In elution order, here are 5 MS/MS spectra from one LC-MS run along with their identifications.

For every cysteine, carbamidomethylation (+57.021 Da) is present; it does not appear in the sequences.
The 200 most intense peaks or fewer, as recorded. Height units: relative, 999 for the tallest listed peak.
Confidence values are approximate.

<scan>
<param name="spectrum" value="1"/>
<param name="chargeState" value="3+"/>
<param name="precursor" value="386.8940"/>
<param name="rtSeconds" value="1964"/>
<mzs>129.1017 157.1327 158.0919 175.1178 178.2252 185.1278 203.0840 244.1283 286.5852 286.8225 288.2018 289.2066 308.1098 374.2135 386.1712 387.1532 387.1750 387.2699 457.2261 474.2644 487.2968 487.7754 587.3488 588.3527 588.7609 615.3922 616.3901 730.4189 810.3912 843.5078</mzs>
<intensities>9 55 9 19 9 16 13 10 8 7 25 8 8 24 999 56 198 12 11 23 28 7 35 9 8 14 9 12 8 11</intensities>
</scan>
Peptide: IAMLDKIAAGR (high)
Formula: C50H91N15O14S | Error: +1.0 ppm
Peak identities: 175.1178 -> y1+; 374.2135 -> y4+; 487.2968 -> y5+; 615.3922 -> y6+; 730.4189 -> y7+; 843.5078 -> y8+; 487.7754 -> y9++; 185.1278 -> b2+; 158.0919 -> y1-NH3+; 157.1327 -> a2+; 203.0840 -> internal-AM; 244.1283 -> internal-DK; 616.3901 -> y6+ iso1

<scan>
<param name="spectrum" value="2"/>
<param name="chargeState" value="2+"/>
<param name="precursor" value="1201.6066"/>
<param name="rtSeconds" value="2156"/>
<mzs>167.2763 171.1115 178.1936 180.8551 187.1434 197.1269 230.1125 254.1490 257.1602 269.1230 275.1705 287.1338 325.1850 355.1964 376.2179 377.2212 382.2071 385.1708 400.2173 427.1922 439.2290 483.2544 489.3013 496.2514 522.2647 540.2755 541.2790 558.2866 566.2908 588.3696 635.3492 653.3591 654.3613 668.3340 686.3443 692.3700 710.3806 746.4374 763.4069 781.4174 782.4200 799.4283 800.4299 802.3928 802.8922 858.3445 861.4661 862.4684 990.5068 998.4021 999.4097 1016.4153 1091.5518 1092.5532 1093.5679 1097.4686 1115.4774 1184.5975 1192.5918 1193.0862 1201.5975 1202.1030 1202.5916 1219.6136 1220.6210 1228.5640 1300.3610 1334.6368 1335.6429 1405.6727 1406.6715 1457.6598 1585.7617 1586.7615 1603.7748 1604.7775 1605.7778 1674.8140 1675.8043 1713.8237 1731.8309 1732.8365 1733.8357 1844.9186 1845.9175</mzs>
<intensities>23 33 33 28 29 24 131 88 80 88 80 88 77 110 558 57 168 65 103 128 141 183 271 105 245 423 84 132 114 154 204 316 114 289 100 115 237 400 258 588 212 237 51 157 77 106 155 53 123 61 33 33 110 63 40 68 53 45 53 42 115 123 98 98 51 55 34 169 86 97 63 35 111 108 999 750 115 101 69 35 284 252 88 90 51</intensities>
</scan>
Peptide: LGGATGTLGAPTADQTEDGTVITQK (high)
Formula: C100H168N28O40 | Error: +0.6 ppm | From protein: LGFP repeat protein (MSMEG_2739, A0QVY4)
Peak identities: 275.1705 -> y2+; 376.2179 -> y3+; 489.3013 -> y4+; 588.3696 -> y5+; 746.4374 -> y7+; 861.4661 -> y8+; 990.5068 -> y9+; 1091.5518 -> y10+; 1219.6136 -> y11+; 1334.6368 -> y12+; 1405.6727 -> y13+; 1603.7748 -> y15+; 802.3928 -> y15++; 1674.8140 -> y16+; 1731.8309 -> y17+; 1844.9186 -> y18+; 171.1115 -> b2+; 400.2173 -> b5+; 558.2866 -> b7+; 799.4283 -> b10+; 257.1602 -> y2-H2O+; 1585.7617 -> y15-H2O+; 1713.8237 -> y17-H2O+; 382.2071 -> b5-H2O+; 439.2290 -> b6-H2O+; 540.2755 -> b7-H2O+; 653.3591 -> b8-H2O+; 710.3806 -> b9-H2O+; 781.4174 -> b10-H2O+; 1192.5918 -> parent-H2O++; 1201.5975 -> parent++; 230.1125 -> internal-QT; 287.1338 -> internal-GGAT; 385.1708 -> internal-PTAD; 377.2212 -> y3+ iso1; 541.2790 -> b7-H2O+ iso1; 654.3613 -> b8-H2O+ iso1; 782.4200 -> b10-H2O+ iso1; 800.4299 -> b10+ iso1; 802.8922 -> y15++ iso1; 862.4684 -> y8+ iso1; 1092.5532 -> y10+ iso1; 1193.0862 -> parent-H2O++ iso1; 1202.1030 -> parent++ iso1; 1220.6210 -> y11+ iso1; 1335.6429 -> y12+ iso1; 1406.6715 -> y13+ iso1; 1586.7615 -> y15-H2O+ iso1; 1604.7775 -> y15+ iso1; 1605.7778 -> y15+ iso2; 1675.8043 -> y16+ iso1; 1732.8365 -> y17+ iso1; 1733.8357 -> y17+ iso2; 1845.9175 -> y18+ iso1

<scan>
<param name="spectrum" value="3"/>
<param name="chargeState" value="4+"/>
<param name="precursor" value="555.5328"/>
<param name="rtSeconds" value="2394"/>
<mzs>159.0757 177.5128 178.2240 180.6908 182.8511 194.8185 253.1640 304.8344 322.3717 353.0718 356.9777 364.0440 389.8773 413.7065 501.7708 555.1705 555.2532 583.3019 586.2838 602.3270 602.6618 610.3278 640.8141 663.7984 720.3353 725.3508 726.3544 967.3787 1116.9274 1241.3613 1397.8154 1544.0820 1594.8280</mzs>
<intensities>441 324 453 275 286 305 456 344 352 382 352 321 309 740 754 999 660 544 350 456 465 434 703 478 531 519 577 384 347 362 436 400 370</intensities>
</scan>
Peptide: IRPDAGDTLDYFASQHVSVK (fairly high)
Formula: C98H151N27O32 | Error: +0.1 ppm | From protein: Calcium-transporting ATPase CtpE (ctpE, A0R3Y2)
Peak identities: 501.7708 -> y9++; 583.3019 -> y10++; 640.8141 -> y11++; 610.3278 -> b6+; 725.3508 -> b7+; 413.7065 -> b8++; 253.1640 -> b2-NH3+

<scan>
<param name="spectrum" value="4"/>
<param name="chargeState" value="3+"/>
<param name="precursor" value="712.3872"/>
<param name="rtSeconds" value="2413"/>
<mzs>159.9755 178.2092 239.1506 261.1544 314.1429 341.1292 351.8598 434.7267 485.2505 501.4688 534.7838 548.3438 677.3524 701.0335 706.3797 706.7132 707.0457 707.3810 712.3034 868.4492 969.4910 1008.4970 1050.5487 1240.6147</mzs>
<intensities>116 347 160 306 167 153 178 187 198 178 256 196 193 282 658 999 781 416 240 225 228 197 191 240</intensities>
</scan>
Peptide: QKNAQVLLGDVTHIDLENK (fairly high)
Formula: C92H155N27O31 | Error: +0.7 ppm | From protein: NADH:ubiquinone reductase (non-electrogenic) (ndh, A0QYD6)
Peak identities: 261.1544 -> y2+; 868.4492 -> y7+; 434.7267 -> y7++; 969.4910 -> y8+; 485.2505 -> y8++; 534.7838 -> y9++; 1240.6147 -> y11+; 677.3524 -> y12++; 239.1506 -> b2-H2O+; 1050.5487 -> b10-NH3+; 706.3797 -> parent-H2O+++; 706.7132 -> parent-NH3+++; 314.1429 -> internal-NAQ; 707.0457 -> parent-NH3+++ iso1; 707.3810 -> parent-NH3+++ iso2

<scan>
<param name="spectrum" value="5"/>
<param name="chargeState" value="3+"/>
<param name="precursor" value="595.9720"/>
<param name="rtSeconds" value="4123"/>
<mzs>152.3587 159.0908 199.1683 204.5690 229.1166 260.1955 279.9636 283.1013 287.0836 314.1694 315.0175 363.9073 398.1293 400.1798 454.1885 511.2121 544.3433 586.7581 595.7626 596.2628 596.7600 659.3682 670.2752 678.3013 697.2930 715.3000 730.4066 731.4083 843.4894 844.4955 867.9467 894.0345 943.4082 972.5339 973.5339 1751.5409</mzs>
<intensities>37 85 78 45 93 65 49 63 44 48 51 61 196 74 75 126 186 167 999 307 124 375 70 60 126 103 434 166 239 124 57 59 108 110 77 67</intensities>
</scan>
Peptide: EGNDLWVELADANVLK (fairly high)
Formula: C79H124N20O27 | Error: -0.2 ppm | From protein: ATP synthase subunit beta (atpD, A0R200)
Peak identities: 260.1955 -> y2+; 544.3433 -> y5+; 659.3682 -> y6+; 730.4066 -> y7+; 843.4894 -> y8+; 972.5339 -> y9+; 715.3000 -> b6+; 943.4082 -> b8+; 283.1013 -> b3-H2O+; 398.1293 -> b4-H2O+; 511.2121 -> b5-H2O+; 697.2930 -> b6-H2O+; 229.1166 -> internal-DL; 314.1694 -> internal-ELA; 400.1798 -> internal-GNDL; 159.0908 -> imm W; 731.4083 -> y7+ iso1; 844.4955 -> y8+ iso1; 973.5339 -> y9+ iso1

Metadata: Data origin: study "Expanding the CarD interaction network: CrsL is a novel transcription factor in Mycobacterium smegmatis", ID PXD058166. Sampled organism(s): Mycolicibacterium smegmatis. Conditions of this sample: material: cells; genotype: wild type (untagged); time: stationary phase (24 h); medium: Middlebrook 7H9 with 0.2% glycerol and 0.05% Tween 80; extract: anti-FLAG immunoprecipitation eluate. Digestion: trypsin. Measured on Orbitrap Fusion Lumos (HCD).